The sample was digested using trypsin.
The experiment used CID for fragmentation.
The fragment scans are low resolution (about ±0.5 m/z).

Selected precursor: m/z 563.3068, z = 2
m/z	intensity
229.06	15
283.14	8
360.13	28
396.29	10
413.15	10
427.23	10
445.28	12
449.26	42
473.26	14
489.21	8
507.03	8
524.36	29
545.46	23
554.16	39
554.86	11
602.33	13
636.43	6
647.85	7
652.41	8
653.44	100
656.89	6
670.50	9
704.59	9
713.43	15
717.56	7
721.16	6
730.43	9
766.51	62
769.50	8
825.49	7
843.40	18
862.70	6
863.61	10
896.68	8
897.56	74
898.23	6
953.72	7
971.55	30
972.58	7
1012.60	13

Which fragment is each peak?
283.14 y2; 396.29 y3; 524.36 y4; 653.44 y5; 766.51 y6; 897.56 y7; 449.26 y7(2+); 1012.60 y8; 507.03 y8(2+); 229.06 b2; 360.13 b3; 473.26 b4; 602.33 b5; 730.43 b6; 843.40 b7; 971.55 b8; 636.43 y5-NH3; 713.43 b6-NH3; 825.49 b7-H2O; 445.28 a4; 554.16 precursor-H2O(2+); 972.58 b8 13C

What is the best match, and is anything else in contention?
LDMLEQLQK[+8.0142]
Match probability: 99%

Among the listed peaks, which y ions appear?
y2, y3, y4, y5, y6, y7 and y8.

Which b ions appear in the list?
b2, b3, b4, b5, b6, b7 and b8.

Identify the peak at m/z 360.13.
The signal at m/z 360.13 is annotated b3: the first 3 residues (LDM), charge 1+.